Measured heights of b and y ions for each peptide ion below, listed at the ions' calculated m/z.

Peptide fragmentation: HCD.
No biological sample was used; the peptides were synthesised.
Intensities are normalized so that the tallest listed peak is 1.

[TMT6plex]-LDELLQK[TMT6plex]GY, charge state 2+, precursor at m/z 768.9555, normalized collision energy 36
[343.254, 0.38] "b1"
[458.281, 1.00] "b2"
[587.324, 0.83] "b3"
[596.361, 0.57] "y3"
[649.908, 0.44] "b7²⁺"
[678.419, 0.29] "b8²⁺"
[700.408, 0.81] "b4"
[724.419, 0.52] "y4"
[813.492, 0.67] "b5"
[837.503, 0.41] "y5"
[941.551, 0.45] "b6"
[950.587, 0.26] "y6"
[1079.630, 0.35] "y7"
[1194.657, 0.31] "y8"

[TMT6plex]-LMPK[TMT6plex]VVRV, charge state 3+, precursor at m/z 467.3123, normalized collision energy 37
[343.254, 0.29] "b1"
[463.821, 0.29] "y6²⁺"
[464.806, 1.00] "b4²⁺"
[474.295, 0.29] "b2"
[514.341, 0.65] "b5²⁺"
[529.341, 0.24] "y7²⁺"
[563.875, 0.47] "b6²⁺"
[926.635, 0.06] "y6"

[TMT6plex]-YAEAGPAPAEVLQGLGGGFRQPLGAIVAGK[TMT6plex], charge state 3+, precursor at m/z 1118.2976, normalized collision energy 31
[593.313, 0.50] "b3"
[664.350, 0.50] "b4"
[721.372, 0.50] "b5"
[889.462, 0.50] "b7"
[1232.715, 1.00] "y23²⁺"
[1316.760, 0.50] "y25²⁺"
[1345.271, 1.00] "y26²⁺"
[1380.790, 0.50] "y27²⁺"

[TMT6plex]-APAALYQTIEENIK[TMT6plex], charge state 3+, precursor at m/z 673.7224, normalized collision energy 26
[376.276, 1.00] "y1"
[489.360, 0.36] "y2"
[540.334, 0.23] "b4"
[603.403, 0.50] "y3"
[653.418, 0.95] "b5"
[732.445, 0.50] "y4"
[816.482, 0.45] "b6"
[861.488, 0.77] "y5"
[944.540, 0.23] "b7"
[974.572, 0.18] "y6"
[1045.588, 0.18] "b8"
[1158.672, 0.09] "b9"

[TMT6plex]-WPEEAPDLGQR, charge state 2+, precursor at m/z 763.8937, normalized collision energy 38
[175.119, 0.29] "y1"
[303.178, 0.04] "y2"
[360.199, 0.08] "y3"
[416.250, 0.64] "b1"
[473.283, 1.00] "y4"
[588.310, 0.01] "y5"
[642.345, 0.06] "b3"
[685.363, 0.08] "y6"
[756.400, 0.14] "y7"
[771.387, 0.11] "b4"
[842.425, 0.07] "b5"
[885.442, 0.07] "y8"
[1014.485, 0.02] "y9"
[1054.504, 0.08] "b7"
[1111.538, 0.27] "y10"
[1352.668, 0.01] "b10"

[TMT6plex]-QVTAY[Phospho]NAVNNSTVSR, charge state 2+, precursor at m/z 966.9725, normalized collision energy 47
[175.119, 0.36] "y1"
[262.151, 0.12] "y2"
[358.229, 1.00] "b1"
[361.219, 0.08] "y3"
[457.297, 0.33] "b2"
[462.267, 0.08] "y4"
[549.299, 0.10] "y5"
[558.345, 0.25] "b3"
[629.382, 0.31] "b4"
[663.342, 0.07] "y6"
[777.385, 0.04] "y7"
[872.412, 0.07] "b5"
[947.490, 0.04] "y9"
[986.455, 0.09] "b6"
[1057.492, 0.05] "b7"

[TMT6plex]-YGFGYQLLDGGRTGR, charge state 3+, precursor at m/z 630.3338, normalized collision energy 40
[175.119, 0.30] "y1"
[232.140, 0.07] "y2"
[245.148, 0.01] "y4²⁺"
[273.659, 0.02] "y5²⁺"
[302.170, 1.00] "y6²⁺"
[333.188, 0.15] "y3"
[359.683, 0.04] "y7²⁺"
[393.234, 0.11] "b1"
[416.225, 0.03] "y8²⁺"
[450.255, 0.19] "b2"
[472.767, 0.04] "y9²⁺"
[489.289, 0.01] "y4"
[536.797, 0.02] "y10²⁺"
[546.311, 0.01] "y5"
[597.323, 0.25] "b3"
[603.332, 0.25] "y6"
[618.328, 0.02] "y11²⁺"
[646.839, 0.04] "y12²⁺"
[654.345, 0.96] "b4"
[718.359, 0.09] "y7"
[720.373, 0.03] "y13²⁺"
[748.884, 0.09] "y14²⁺"
[817.408, 0.45] "b5"
[831.443, 0.08] "y8"
[944.527, 0.04] "y9"
[945.467, 0.40] "b6"
[1058.551, 0.09] "b7"
[1072.586, 0.02] "y10"
[1171.635, 0.02] "b8"
[1286.662, 0.07] "b9"